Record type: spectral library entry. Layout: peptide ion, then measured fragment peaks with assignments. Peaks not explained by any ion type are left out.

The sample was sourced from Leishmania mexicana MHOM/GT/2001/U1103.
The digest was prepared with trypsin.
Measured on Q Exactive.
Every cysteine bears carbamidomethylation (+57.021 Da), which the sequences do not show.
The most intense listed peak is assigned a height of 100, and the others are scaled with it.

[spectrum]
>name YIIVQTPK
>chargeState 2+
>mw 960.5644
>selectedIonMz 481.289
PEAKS
peak_mz: 70.066, intensity: 8, ion: immonium P
peak_mz: 72.082, intensity: 4, ion: immonium V
peak_mz: 84.045, intensity: 1, ion: immonium Q-NH3
peak_mz: 84.082, intensity: 5, ion: immonium K-NH3
peak_mz: 86.097, intensity: 65, ion: immonium L/I
peak_mz: 101.071, intensity: 4, ion: immonium Q
peak_mz: 129.103, intensity: 6, ion: y1-H2O
peak_mz: 136.076, intensity: 100, ion: immonium Y
peak_mz: 147.113, intensity: 7, ion: y1
peak_mz: 185.165, intensity: 5, ion: internal-IV-CO
peak_mz: 212.103, intensity: 3, ion: internal-QT-H2O
peak_mz: 213.160, intensity: 3, ion: internal-IV
peak_mz: 226.155, intensity: 5, ion: y2-H2O
peak_mz: 228.134, intensity: 3, ion: y4-H2O 2+
peak_mz: 230.113, intensity: 5, ion: internal-QT
peak_mz: 244.165, intensity: 29, ion: y2
peak_mz: 249.160, intensity: 66, ion: a2
peak_mz: 277.154, intensity: 10, ion: b2
peak_mz: 329.183, intensity: 1, ion: internal-VQT
peak_mz: 341.218, intensity: 9, ion: internal-IVQ
peak_mz: 345.214, intensity: 11, ion: y3
peak_mz: 442.268, intensity: 4, ion: internal-IVQT
peak_mz: 455.260, intensity: 3, ion: y4-H2O
peak_mz: 456.244, intensity: 2, ion: y4-NH3
peak_mz: 473.272, intensity: 5, ion: y4
peak_mz: 572.340, intensity: 10, ion: y5
peak_mz: 667.417, intensity: 2, ion: y6-H2O
peak_mz: 685.424, intensity: 26, ion: y6
peak_mz: 798.501, intensity: 1, ion: y7
Conf.: confident